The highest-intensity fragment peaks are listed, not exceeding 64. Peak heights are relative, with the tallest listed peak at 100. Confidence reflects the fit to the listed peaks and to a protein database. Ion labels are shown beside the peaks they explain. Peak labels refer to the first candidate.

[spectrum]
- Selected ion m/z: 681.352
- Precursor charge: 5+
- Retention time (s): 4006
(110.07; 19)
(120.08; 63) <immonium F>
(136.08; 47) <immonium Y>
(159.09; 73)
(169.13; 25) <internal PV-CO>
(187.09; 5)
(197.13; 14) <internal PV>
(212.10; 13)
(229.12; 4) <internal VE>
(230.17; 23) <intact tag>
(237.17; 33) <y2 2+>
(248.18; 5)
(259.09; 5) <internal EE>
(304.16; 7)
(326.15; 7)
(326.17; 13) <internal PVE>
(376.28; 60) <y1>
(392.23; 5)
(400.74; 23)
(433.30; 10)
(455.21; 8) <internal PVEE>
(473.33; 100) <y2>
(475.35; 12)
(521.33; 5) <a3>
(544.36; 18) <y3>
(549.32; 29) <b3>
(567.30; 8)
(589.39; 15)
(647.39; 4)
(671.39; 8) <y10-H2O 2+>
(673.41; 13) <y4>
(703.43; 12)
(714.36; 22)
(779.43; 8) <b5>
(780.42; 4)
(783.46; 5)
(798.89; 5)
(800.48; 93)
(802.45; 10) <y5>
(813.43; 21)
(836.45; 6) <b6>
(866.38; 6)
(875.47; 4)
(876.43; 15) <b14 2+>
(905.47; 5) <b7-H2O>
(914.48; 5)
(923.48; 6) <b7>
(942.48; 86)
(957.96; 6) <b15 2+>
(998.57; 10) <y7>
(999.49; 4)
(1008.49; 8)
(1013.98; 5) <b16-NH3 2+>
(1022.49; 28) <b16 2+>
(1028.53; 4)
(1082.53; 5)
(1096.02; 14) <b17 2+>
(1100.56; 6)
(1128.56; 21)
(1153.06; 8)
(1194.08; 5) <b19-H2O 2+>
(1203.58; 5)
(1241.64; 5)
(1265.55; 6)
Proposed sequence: (tmt)-ATFMVGSYGPRPEEYEFLTPVEEAPK(tmt), 99%
Mods: a TMT 6/10/11-plex tag on the N-terminus and a TMT 6/10/11-plex tag on K26
Formula: C151[13C]8H238N32[15N]2O46S
Theoretical neutral mass: 3401.7259 Da
Bonds covered: 14 of 25
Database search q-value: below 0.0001
Measured neutral mass: 3401.724 Da
Stretches of unproven order: A1-F3, M4-V5, Y8-E14, L18-T19, P20-V21

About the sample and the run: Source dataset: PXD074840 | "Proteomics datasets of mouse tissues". Sample species: Mus musculus. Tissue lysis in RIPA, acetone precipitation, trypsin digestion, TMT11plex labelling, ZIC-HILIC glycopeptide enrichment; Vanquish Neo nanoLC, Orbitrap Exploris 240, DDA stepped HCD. Sample conditions: strain: C57BL/6N; sex: male and female mixed in TMT set. Proteins were proteolysed with trypsin. Instrument: Orbitrap Exploris 240; fragmentation: HCD.